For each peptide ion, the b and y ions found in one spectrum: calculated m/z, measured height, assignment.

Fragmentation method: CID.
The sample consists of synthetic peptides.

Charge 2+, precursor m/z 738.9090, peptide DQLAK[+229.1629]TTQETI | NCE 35
• 233.150 2 <y(2)>
• 244.093 5 <b(2)>
• 357.177 5 <b(3)>
• 362.192 4 <y(3)>
• 428.214 4 <b(4)>
• 443.763 2 <b(6)(2+)>
• 490.251 7 <y(4)>
• 494.287 5 <b(7)(2+)>
• 525.306 3 <y(7)(2+)>
• 558.317 10 <b(8)(2+)>
• 560.824 6 <y(8)(2+)>
• 591.298 7 <y(5)>
• 617.366 15 <y(9)(2+)>
• 622.838 32 <b(9)(2+)>
• 673.362 100 <b(10)(2+)>
• 681.396 7 <y(10)(2+)>
• 692.346 18 <y(6)>
• 785.472 61 <b(5)>
• 886.520 20 <b(6)>
• 987.567 18 <b(7)>
• 1049.604 13 <y(7)>
• 1115.626 24 <b(8)>
• 1120.641 10 <y(8)>
• 1233.725 3 <y(9)>
• 1244.668 5 <b(9)>

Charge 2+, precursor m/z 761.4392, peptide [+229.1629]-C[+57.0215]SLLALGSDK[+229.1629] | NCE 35
• 376.276 100 <y(1)>
• 390.201 18 <b(1)>
• 477.233 20 <b(2)>
• 491.303 10 <y(2)>
• 578.335 20 <y(3)>
• 590.317 48 <b(3)>
• 635.356 87 <y(4)>
• 703.401 79 <b(4)>
• 748.440 47 <y(5)>
• 774.438 66 <b(5)>
• 819.477 65 <y(6)>
• 887.522 65 <b(6)>
• 932.561 44 <y(7)>
• 944.544 19 <b(7)>
• 1031.576 8 <b(8)>
• 1045.646 13 <y(8)>
• 1132.677 28 <y(9)>
• 1146.603 89 <b(9)>

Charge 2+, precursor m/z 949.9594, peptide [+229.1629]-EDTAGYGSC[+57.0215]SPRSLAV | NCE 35
• 359.213 17 <b(1)>
• 474.240 79 <b(2)>
• 575.287 17 <b(3)>
• 627.301 3 <y(12)(2+)>
• 642.393 24 <y(6)>
• 646.325 24 <b(4)>
• 662.819 3 <y(13)(2+)>
• 703.346 21 <b(5)>
• 729.425 14 <y(7)>
• 755.843 31 <b(12)(2+)>
• 799.359 14 <b(13)(2+)>
• 855.901 41 <b(14)(2+)>
• 866.409 34 <b(6)>
• 889.456 17 <y(8)>
• 891.420 55 <b(15)(2+)>
• 923.431 24 <b(7)>
• 976.488 14 <y(9)>
• 1010.463 10 <b(8)>
• 1033.510 28 <y(10)>
• 1170.494 14 <b(9)>
• 1196.573 14 <y(11)>
• 1253.594 38 <y(12)>
• 1257.526 31 <b(10)>
• 1324.631 28 <y(13)>
• 1425.679 100 <y(14)>
• 1540.706 28 <y(15)>

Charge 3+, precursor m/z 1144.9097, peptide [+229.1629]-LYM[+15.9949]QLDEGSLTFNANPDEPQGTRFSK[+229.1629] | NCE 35
• 506.318 10 <b(2)>
• 575.333 100 <y(8)(2+)>
• 610.376 10 <y(3)>
• 639.854 100 <y(9)(2+)>
• 745.894 30 <y(11)(2+)>
• 802.915 10 <y(12)(2+)>
• 838.434 10 <y(13)(2+)>
• 894.496 10 <b(5)>
• 895.455 10 <y(14)(2+)>
• 968.989 20 <y(15)(2+)>
• 1009.523 40 <b(6)>
• 1019.513 30 <y(16)(2+)>
• 1076.055 30 <y(17)(2+)>
• 1119.571 10 <y(18)(2+)>
• 1149.658 20 <y(8)>
• 1195.587 10 <b(8)>
• 1212.603 90 <y(20)(2+)>
• 1270.117 30 <y(21)(2+)>
• 1278.700 30 <y(9)>
• 1326.659 10 <y(22)(2+)>
• 1390.688 10 <y(23)(2+)>
• 1395.703 10 <b(10)>
• 1490.780 30 <y(11)>
• 1545.737 10 <y(25)(2+)>
• 1604.823 10 <y(12)>
• 1942.942 10 <b(15)>

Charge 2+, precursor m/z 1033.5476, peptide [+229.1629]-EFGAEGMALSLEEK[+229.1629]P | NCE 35
• 359.213 4 <b(1)>
• 473.328 10 <y(2)>
• 506.281 2 <b(2)>
• 563.303 8 <b(3)>
• 602.371 4 <y(3)>
• 634.340 6 <b(4)>
• 731.414 6 <y(4)>
• 763.382 12 <b(5)>
• 820.404 6 <b(6)>
• 844.498 4 <y(5)>
• 931.530 12 <y(6)>
• 951.444 12 <b(7)>
• 976.016 100 <b(14)(2+)>
• 1022.481 4 <b(8)>
• 1044.614 4 <y(7)>
• 1115.651 4 <y(8)>
• 1135.566 12 <b(9)>
• 1222.598 4 <b(10)>
• 1303.713 8 <y(10)>
• 1464.724 6 <b(12)>
• 1560.814 2 <y(13)>
• 1593.767 4 <b(13)>
• 1707.882 2 <y(14)>

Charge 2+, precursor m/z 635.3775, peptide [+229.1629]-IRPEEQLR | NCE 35
• 273.156 1 <y(4)(2+)>
• 288.203 6 <y(2)>
• 337.677 9 <y(5)(2+)>
• 343.254 22 <b(1)>
• 363.229 6 <b(4)(2+)>
• 386.203 1 <y(6)(2+)>
• 416.262 73 <y(3)>
• 427.750 12 <b(5)(2+)>
• 464.254 11 <y(7)(2+)>
• 491.780 34 <b(6)(2+)>
• 499.355 46 <b(2)>
• 545.304 100 <y(4)>
• 548.322 56 <b(7)(2+)>
• 596.408 49 <b(3)>
• 674.347 1 <y(5)>
• 725.451 89 <b(4)>
• 771.400 87 <y(6)>
• 854.493 66 <b(5)>
• 927.501 4 <y(7)>
• 982.552 16 <b(6)>
• 1095.636 61 <b(7)>

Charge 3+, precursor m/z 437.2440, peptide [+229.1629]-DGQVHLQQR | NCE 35
• 175.119 15 <y(1)>
• 272.664 5 <y(4)(2+)>
• 303.178 19 <y(2)>
• 341.193 57 <y(5)(2+)>
• 345.197 32 <b(1)>
• 383.706 58 <b(5)(2+)>
• 390.727 15 <y(6)(2+)>
• 402.219 19 <b(2)>
• 431.236 99 <y(3)>
• 440.248 3 <b(6)(2+)>
• 454.757 8 <y(7)(2+)>
• 483.267 32 <y(8)(2+)>
• 504.277 15 <b(7)(2+)>
• 530.277 54 <b(3)>
• 544.320 100 <y(4)>
• 568.307 25 <b(8)(2+)>
• 629.346 68 <b(4)>
• 681.379 29 <y(5)>
• 766.405 3 <b(5)>
• 780.448 3 <y(6)>

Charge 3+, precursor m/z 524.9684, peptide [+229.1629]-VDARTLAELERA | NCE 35
• 246.156 1 <y(2)>
• 329.239 1 <b(1)>
• 336.206 2 <b(4)(2+)>
• 401.227 2 <y(7)(2+)>
• 443.271 3 <b(6)(2+)>
• 444.266 45 <b(2)>
• 488.283 6 <y(4)>
• 515.303 2 <b(3)>
• 529.801 6 <y(9)(2+)>
• 543.311 4 <b(8)(2+)>
• 565.320 100 <y(10)(2+)>
• 599.853 2 <b(9)(2+)>
• 617.325 2 <y(5)>
• 664.375 6 <b(10)(2+)>
• 688.362 2 <y(6)>
• 902.494 1 <y(8)>

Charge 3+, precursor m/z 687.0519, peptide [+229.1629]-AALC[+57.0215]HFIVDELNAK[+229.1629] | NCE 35
• 372.244 1 <b(2)>
• 376.276 36 <y(1)>
• 391.713 48 <b(5)(2+)>
• 447.313 34 <y(2)>
• 465.247 100 <b(6)(2+)>
• 485.328 4 <b(3)>
• 509.293 2 <y(7)(2+)>
• 521.789 82 <b(7)(2+)>
• 561.356 79 <y(3)>
• 571.323 58 <b(8)(2+)>
• 628.837 63 <b(9)(2+)>
• 639.369 2 <y(9)(2+)>
• 645.359 16 <b(4)>
• 674.440 32 <y(4)>
• 693.358 36 <b(10)(2+)>
• 707.898 2 <y(10)(2+)>
• 749.900 93 <b(11)(2+)>
• 782.418 12 <b(5)>
• 787.914 2 <y(11)(2+)>
• 803.482 19 <y(5)>
• 806.921 56 <b(12)(2+)>
• 842.440 32 <b(13)(2+)>
• 844.456 1 <y(12)(2+)>
• 918.509 39 <y(6)>
• 929.486 5 <b(6)>
• 1017.578 31 <y(7)>
• 1042.571 3 <b(7)>
• 1130.662 12 <y(8)>
• 1141.639 2 <b(8)>
• 1277.730 2 <y(9)>

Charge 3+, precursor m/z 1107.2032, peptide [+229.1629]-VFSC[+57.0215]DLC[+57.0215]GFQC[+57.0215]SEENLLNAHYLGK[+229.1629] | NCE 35
• 329.239 6 <b(1)>
• 355.226 1 <y(4)(2+)>
• 376.276 13 <y(1)>
• 423.755 12 <y(5)(2+)>
• 433.297 45 <y(2)>
• 459.274 3 <y(6)(2+)>
• 476.307 17 <b(2)>
• 516.295 7 <y(7)(2+)>
• 546.381 64 <y(3)>
• 563.339 9 <b(3)>
• 572.837 14 <y(8)(2+)>
• 629.379 9 <y(9)(2+)>
• 686.401 14 <y(10)(2+)>
• 709.445 97 <y(4)>
• 723.370 9 <b(4)>
• 750.922 6 <y(11)(2+)>
• 815.444 6 <y(12)(2+)>
• 838.397 100 <b(5)>
• 846.503 95 <y(5)>
• 858.960 7 <y(13)(2+)>
• 917.541 55 <y(6)>
• 938.975 7 <y(14)(2+)>
• 951.481 53 <b(6)>
• 1003.004 5 <y(15)(2+)>
• 1031.583 87 <y(7)>
• 1076.538 17 <y(16)(2+)>
• 1111.511 29 <b(7)>
• 1144.668 63 <y(8)>
• 1168.533 31 <b(8)>
• 1185.064 17 <y(18)(2+)>
• 1241.606 59 <y(19)(2+)>
• 1257.752 17 <y(9)>
• 1299.120 12 <y(20)(2+)>
• 1306.083 47 <b(20)(2+)>
• 1315.601 61 <b(9)>
• 1371.795 18 <y(10)>
• 1379.135 8 <y(21)(2+)>
• 1387.614 46 <b(21)(2+)>
• 1422.651 12 <y(22)(2+)>
• 1443.660 60 <b(10)>
• 1472.667 14 <b(23)(2+)>
• 1496.185 25 <y(23)(2+)>
• 1500.837 11 <y(11)>
• 1603.690 15 <b(11)>
• 1629.880 5 <y(12)>
• 1690.723 6 <b(12)>
• 1716.912 5 <y(13)>
• 1819.765 11 <b(13)>
• 1876.943 3 <y(14)>
• 1948.808 10 <b(14)>